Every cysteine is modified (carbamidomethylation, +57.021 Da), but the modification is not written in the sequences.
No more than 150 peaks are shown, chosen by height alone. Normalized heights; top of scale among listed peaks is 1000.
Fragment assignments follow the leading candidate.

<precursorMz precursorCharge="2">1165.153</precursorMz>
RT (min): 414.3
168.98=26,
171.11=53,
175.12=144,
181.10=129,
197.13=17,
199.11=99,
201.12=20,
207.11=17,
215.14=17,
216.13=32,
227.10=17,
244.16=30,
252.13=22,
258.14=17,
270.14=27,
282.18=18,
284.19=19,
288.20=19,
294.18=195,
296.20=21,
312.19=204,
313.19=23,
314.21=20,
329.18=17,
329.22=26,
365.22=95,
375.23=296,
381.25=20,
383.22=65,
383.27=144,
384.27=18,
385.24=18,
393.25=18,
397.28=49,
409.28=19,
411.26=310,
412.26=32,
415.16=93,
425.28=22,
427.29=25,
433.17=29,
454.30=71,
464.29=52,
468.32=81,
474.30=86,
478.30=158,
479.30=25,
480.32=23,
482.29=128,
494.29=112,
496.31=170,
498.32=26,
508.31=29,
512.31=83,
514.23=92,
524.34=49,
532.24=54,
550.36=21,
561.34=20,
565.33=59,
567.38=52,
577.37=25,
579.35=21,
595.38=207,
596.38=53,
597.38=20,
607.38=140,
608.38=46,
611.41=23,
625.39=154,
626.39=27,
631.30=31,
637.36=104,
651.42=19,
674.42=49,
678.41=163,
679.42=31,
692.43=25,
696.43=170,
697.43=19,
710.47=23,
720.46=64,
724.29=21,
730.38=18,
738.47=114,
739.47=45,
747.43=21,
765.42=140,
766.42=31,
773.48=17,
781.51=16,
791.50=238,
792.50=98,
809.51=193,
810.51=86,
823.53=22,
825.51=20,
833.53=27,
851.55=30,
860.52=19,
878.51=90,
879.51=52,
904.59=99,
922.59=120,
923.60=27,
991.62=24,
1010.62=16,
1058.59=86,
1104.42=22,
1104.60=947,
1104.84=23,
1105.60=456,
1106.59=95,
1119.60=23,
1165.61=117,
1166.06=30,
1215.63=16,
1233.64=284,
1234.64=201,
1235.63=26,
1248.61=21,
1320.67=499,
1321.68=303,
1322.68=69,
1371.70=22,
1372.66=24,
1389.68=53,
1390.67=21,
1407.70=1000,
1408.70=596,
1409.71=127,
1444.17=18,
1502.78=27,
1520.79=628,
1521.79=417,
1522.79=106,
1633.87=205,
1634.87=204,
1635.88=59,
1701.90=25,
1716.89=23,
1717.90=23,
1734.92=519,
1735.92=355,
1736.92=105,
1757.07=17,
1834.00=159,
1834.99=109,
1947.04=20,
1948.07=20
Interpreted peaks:
171.11,int(PT-CO)
175.12,y1
181.10,int(PT-H2O)
197.13,int(TL-H2O)
199.11,int(PT)
201.12,int(VT)
215.14,int(TL)
227.10,int(EP)
252.13,int(APT-H2O)
270.14,int(APT)
282.18,b3
288.20,y2
294.18,int(PTL-H2O)
296.20,int(TLV-H2O)
312.19,int(PTL)
313.19,int(PTL) M+1
314.21,int(TLV)
365.22,b4-H2O
375.23,y3
383.22,b4
411.26,int(PTLV)
412.26,int(PTLV) M+1
427.29,int(LVTL)
468.32,a5
474.30,y4
478.30,b5-H2O
479.30,b5-H2O M+1
496.31,b5
512.31,int(PTLVT)
567.38,a6
577.37,b6-H2O
595.38,b6
596.38,b6 M+1
597.38,b6 M+2
625.39,int(PTLVTL)
626.39,int(PTLVTL) M+1
631.30,int(PEIQY)
637.36,y5
678.41,b7-H2O
679.42,b7-H2O M+1
696.43,b7
697.43,b7 M+1
730.38,int(PEIQYV)
765.42,y6
766.42,y6 M+1
781.51,a8
791.50,b8-H2O
792.50,b8-H2O M+1
809.51,b8
810.51,b8 M+1
904.59,b9-H2O
922.59,b9
991.62,b10-H2O
1104.60,y9
1105.60,y9 M+1
1215.63,y10-H2O
1233.64,y10
1234.64,y10 M+1
1320.67,y11
1321.68,y11 M+1
1322.68,y11 M+2
1389.68,y12-H2O
1407.70,y12
1408.70,y12 M+1
1409.71,y12 M+2
1502.78,y13-H2O
1520.79,y13
1521.79,y13 M+1
1522.79,y13 M+2
1633.87,y14
1634.87,y14 M+1
1635.88,y14 M+2
1734.92,y15
1735.92,y15 M+1
1736.92,y15 M+2
1834.00,y16
1834.99,y16 M+1
Peptide call: LAPTLVTLLSSEPEIQYVSLR
Est. probability: 0.99
Alternatives: none found
Modified residues: none
Calculated mass: 2328.2941 Da
Neutral mass: 2328.291 Da

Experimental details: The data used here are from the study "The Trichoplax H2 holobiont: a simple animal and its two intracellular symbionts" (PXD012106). Taxonomy: Trichoplax sp. H2. Recorded for this sample: material: whole animals. Protein digestion was performed with trypsin. How were the spectra acquired? On Q Exactive, using HCD.